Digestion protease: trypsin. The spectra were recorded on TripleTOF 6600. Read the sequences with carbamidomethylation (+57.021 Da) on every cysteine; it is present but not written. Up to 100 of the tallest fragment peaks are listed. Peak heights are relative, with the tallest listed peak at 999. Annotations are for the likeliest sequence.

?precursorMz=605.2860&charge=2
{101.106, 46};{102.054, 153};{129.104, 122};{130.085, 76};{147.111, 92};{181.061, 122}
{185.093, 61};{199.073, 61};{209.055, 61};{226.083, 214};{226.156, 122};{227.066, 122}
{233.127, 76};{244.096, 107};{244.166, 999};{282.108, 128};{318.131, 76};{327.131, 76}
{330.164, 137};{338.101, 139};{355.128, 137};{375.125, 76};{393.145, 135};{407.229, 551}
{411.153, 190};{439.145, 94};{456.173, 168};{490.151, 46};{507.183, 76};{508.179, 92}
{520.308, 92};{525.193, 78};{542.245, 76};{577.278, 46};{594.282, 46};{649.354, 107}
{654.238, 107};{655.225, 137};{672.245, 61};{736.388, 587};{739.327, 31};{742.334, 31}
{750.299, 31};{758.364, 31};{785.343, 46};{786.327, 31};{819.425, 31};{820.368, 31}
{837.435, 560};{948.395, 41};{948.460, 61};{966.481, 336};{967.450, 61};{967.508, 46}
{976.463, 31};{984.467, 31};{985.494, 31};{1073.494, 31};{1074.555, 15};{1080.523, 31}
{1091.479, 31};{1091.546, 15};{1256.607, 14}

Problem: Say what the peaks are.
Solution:
y1	147.111
y2	244.166
y3	407.229
y4	520.308
y5	649.354
y6	736.388
y7	837.435
y8	966.481
y9	1080.523
b2	244.096
y1-H2O	129.104
y1-NH3	130.085
y2-H2O	226.156
y7-H2O	819.425
y8-H2O	948.460
b2-H2O	226.083
b2-NH3	227.066
b3-H2O	355.128
b4-H2O	456.173
b6-H2O	672.245
b7-H2O	785.343
b7-NH3	786.327
b8-H2O	948.395
a1	102.054
int(ETS)	318.131
int(SEI)	330.164
immonium K	101.106

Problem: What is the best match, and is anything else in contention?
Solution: ENETSEIYPK
Confidence: almost certain

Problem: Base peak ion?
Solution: m/z 244.166 is assigned as y2, that is, the last 2 residues (PK), charge 1+.